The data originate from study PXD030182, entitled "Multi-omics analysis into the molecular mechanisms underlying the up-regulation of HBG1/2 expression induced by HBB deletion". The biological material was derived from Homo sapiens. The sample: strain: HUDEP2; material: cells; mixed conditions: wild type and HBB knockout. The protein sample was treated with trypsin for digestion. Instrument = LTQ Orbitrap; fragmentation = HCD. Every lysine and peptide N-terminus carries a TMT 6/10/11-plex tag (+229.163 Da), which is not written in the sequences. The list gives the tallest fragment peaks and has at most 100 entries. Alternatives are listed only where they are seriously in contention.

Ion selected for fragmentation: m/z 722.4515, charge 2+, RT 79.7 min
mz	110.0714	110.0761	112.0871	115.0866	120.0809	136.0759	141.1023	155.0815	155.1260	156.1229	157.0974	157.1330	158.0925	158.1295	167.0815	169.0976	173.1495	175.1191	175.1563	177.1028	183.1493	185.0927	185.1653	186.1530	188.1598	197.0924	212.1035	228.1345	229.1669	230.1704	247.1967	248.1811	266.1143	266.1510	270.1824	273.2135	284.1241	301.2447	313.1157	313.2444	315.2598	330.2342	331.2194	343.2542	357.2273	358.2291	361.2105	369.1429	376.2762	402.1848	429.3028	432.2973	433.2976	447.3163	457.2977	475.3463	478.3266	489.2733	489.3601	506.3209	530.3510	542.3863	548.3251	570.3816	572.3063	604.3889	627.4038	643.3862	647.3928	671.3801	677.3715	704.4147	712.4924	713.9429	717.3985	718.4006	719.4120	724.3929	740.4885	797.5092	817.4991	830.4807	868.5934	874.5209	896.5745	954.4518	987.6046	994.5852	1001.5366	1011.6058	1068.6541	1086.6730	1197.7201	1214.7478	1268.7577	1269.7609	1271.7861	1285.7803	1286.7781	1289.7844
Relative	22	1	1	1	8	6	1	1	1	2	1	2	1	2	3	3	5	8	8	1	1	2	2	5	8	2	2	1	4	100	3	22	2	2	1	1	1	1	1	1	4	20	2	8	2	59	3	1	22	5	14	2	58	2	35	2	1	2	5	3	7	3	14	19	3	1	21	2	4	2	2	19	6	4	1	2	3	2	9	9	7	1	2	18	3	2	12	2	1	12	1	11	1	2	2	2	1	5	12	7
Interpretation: QVLGLGVN(+0.98)GK - confident, 99%
Calculated monoisotopic mass: 1442.8863 Da
Cleavages seen: 9 of 9
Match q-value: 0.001
Protein match: MAP kinase-activated protein kinase 3 (MAPKAPK3, Q16644)
Residues: 48-57
Species: Homo sapiens
Precursor neutral mass: 1442.888 Da
Residues the ladder does not order: none
What each peak is: y1 376.2762 | y2 433.2976 | y3 548.3251 | y4 647.3928 | y5 704.4147 | y6 817.4991 | y7 874.5209 | y8 987.6046 | y9 1086.6730 | b1 358.2291 | b2 457.2977 | b3 570.3816 | b4 627.4038 | b5 740.4885 | b6 797.5092 | b7 896.5745 | b8 1011.6058 | b8-NH3 994.5852 | a1 330.2342 | a2 429.3028 | a3 542.3863 | a5 712.4924 | precursor-NH3^2 713.9429 | GV internal 157.0974 | GLG internal 228.1345 | VLG internal 270.1824 | tag ion 230.1704